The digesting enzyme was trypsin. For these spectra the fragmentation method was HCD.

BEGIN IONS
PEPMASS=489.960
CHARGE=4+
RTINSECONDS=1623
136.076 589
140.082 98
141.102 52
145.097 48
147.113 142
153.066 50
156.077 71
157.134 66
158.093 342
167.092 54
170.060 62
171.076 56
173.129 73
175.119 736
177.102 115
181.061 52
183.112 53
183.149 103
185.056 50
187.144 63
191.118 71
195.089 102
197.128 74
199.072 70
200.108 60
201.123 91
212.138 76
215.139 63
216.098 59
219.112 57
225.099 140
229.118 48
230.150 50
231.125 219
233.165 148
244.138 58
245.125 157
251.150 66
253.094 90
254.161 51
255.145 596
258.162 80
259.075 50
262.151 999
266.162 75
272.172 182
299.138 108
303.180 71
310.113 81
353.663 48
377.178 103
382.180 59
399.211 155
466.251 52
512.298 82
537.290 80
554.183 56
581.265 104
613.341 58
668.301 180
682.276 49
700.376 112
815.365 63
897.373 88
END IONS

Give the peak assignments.
158.09  y1-NH3
175.12  y1
244.14  y2-H2O
245.13  y2-NH3
262.15  y2
266.16  b2
310.11  int(HGD)
377.18  y3
581.27  y5
668.30  y6
682.28  b6
815.37  y7
897.37  b8

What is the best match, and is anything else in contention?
{"KHGDEDTNNMFSGFDSR": 0.99}

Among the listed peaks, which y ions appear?
y1, y2, y3, y5, y6 and y7.

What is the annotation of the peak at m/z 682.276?
The peak at m/z 682.276 is the ion b6, which here means the first 6 residues (KHGDED), charge 1+.

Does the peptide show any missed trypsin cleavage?
1, after K1.

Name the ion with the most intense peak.
The peak at m/z 262.151 is assigned to y2, which represents the last 2 residues (SR), charge 1+.